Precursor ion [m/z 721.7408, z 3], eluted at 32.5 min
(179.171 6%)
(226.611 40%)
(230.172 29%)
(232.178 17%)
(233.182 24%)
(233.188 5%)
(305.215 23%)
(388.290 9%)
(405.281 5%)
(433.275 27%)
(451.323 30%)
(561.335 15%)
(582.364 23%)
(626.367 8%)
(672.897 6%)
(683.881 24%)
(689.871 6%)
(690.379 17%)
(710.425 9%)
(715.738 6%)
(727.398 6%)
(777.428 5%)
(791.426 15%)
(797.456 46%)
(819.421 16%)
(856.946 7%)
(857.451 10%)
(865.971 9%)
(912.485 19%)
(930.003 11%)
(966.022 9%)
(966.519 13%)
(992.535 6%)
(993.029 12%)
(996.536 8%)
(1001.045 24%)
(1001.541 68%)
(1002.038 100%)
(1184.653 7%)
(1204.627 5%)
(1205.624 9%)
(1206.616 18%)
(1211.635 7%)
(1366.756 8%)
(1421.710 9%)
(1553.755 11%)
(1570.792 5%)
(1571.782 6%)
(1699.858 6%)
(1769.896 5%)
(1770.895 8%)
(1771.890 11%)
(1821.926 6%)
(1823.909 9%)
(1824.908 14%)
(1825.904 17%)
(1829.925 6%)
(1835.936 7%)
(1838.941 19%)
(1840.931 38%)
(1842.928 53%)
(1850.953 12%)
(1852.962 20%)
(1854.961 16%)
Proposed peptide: [+304.2071]-QQEEK[+304.2071]DSQMK[+304.2071] (99%)
Modifications: a TMTpro tag on the N-terminus, a TMTpro tag on K5 and a TMTpro tag on K10
Intensity explained: 31%
Bonds covered: 9 of 9
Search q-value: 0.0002
Protein: RAS protein activator like 2 (Rasal2, E9PW37)
Location: 1189-1198
Taxon: Mus musculus
Explained peaks:
451.32: y1
582.36: y2
710.43: y3
797.46: y4
912.49: y5
672.90: y6++
865.97: y9++
433.28: b1
561.34: b2
690.38: b3
819.42: b4
626.37: b5++
1366.76: b6
683.88: b6++
727.40: b7++
791.43: b8++
856.95: b9++
857.45: y9-NH3++
405.28: a1
715.74: p-H2O+++
305.22: intact tag

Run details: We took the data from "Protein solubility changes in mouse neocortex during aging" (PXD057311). The sample originates from Mus musculus. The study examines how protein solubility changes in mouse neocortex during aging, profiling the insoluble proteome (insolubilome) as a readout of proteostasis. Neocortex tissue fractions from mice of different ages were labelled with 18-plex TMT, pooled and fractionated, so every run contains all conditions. Sample conditions: run type: fraction series; material: neocortex; fraction: basic pH fraction 64. Peptides were produced with trypsin as the protease. Recorded with HCD fragmentation (instrument: Orbitrap Exploris 480).